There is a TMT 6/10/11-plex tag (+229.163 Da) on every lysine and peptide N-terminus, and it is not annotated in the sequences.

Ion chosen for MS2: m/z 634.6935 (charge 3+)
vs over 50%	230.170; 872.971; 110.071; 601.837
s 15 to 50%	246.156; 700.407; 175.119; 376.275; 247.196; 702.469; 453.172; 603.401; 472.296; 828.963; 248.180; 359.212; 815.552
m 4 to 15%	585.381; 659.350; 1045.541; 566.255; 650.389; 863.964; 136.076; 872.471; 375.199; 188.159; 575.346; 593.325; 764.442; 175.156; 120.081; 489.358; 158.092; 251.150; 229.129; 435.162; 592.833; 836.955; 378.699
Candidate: ELIN[+0.9840]QNKVEEAR
Assignment confidence: 0.99
Runners-up: n/a
Protein match: Uncharacterized protein (PF3D7_1404900, Q8IM45)
Location: 57-68
Species: Plasmodium falciparum
Neutral mass: 1901.059 Da
Annotated peaks:
m/z 158.092: y1-NH3
m/z 175.119: y1
m/z 229.129: y2-NH3
m/z 230.170: intact tag
m/z 246.156: y2
m/z 359.212: b1
m/z 375.199: y3
m/z 472.296: b2
m/z 585.381: b3
m/z 592.833: y8-H2O^2+
m/z 593.325: y8-NH3^2+
m/z 601.837: y8^2+
m/z 650.389: b7^2+
m/z 659.350: y9^2+
m/z 700.407: b4
m/z 764.442: b9^2+
m/z 828.963: b10^2+

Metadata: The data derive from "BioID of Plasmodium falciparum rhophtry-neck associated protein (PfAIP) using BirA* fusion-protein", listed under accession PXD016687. The sample material stems from Plasmodium falciparum. Proteins were subjected to digestion with trypsin.